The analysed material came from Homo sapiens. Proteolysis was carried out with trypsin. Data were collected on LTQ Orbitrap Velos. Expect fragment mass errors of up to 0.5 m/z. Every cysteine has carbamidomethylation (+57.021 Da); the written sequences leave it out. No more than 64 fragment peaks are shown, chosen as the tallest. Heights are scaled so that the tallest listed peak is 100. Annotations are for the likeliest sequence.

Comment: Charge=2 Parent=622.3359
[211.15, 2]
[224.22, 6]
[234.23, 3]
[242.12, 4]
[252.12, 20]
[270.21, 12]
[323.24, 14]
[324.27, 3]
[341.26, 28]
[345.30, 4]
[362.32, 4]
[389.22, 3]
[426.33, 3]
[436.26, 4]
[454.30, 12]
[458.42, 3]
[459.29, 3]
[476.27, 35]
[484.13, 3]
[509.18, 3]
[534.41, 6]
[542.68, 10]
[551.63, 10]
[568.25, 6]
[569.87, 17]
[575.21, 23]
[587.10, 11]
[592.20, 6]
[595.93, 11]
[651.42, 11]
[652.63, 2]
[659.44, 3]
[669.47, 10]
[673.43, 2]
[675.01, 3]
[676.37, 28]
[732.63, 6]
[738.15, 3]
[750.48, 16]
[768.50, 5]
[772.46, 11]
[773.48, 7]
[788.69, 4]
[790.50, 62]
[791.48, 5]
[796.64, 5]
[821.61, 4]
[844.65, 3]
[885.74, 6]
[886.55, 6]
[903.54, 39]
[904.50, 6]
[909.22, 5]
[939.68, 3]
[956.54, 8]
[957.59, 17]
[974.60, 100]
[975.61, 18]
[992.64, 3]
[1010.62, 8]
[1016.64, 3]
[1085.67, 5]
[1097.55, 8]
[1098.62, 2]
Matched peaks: 234.23 [y2], 242.12 [a2], 252.12 [b2-H2O], 270.21 [b2], 323.24 [b3-H2O], 341.26 [b3], 345.30 [y3-NH3], 362.32 [y3], 426.33 [a4], 436.26 [b4-H2O], 454.30 [b4], 459.29 [y4-NH3], 476.27 [y4], 568.25 [b5], 651.42 [b6-H2O], 659.44 [y6-NH3], 669.47 [b6], 676.37 [y6], 750.48 [b7-H2O], 768.50 [b7], 772.46 [y7-H2O], 790.50 [y7], 791.48 [y7 iso1], 903.54 [y8], 904.50 [y8 iso1], 956.54 [y9-H2O], 957.59 [y9-NH3], 974.60 [y9], 975.61 [y9 iso1], 992.64 [b9-H2O], 1010.62 [b9], 1085.67 [y10-NH3], 1097.55 [b10], 1098.62 [b10 iso1]
Proposed peptides:
1) [+42.0106]-VQALNTVNQSK [80%]
Neutral mass: 1242.657 Da